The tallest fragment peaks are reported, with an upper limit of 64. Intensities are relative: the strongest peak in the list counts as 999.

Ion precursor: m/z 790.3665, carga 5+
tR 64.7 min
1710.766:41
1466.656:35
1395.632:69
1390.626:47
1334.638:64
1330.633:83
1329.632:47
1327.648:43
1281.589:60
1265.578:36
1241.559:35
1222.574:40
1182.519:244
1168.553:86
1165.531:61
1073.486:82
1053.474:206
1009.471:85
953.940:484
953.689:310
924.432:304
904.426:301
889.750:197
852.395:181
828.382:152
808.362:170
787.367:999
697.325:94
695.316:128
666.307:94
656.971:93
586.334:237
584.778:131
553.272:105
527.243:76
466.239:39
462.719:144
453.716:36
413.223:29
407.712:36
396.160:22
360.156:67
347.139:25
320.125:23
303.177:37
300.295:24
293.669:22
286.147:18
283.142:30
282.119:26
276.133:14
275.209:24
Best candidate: HSGNFPGRDSLPFDFQGHSGPPFANVEEHSFSYGGR(+14.02)
Conf.: 85%
Modifications: methylation on R36
Chemical formula: C177H243N51O54
Theoretical neutral mass: 3946.7836 Da
Mass error: +3.2 ppm
Bond coverage: 19 of 35
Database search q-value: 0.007
Protein: RNA binding motif protein 6 (Rbm6, S4R1W5)
Observed mass: 3946.796 Da
Peak identities:
787.367 y7
924.432 y8
904.426 y16^2
1182.519 y10
1053.474 y9
889.750 b25^3
462.719 y8^2
584.778 b11^2
695.316 b19^3
553.272 y5
666.307 b18^3
1168.553 b11
1073.486 y20^2
527.243 y9^2
1395.632 y12
360.156 internal PFD
1281.589 y11
1390.626 y25^2
1710.766 y15
466.239 y4
303.177 y3
453.716 y8-H2O^2
1265.578 b12
1241.559 b23^2
1466.656 y13
282.119 b3
396.160 b4
286.147 y3-NH3
276.133 internal FQ

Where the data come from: Species sampled: Mus musculus. Conditions of this sample: material: nuclear extract; extract: GFP-trap immunoprecipitate. Enzyme used for proteolysis: trypsin. MS instrument: Q Exactive HF-X | fragmentation: HCD.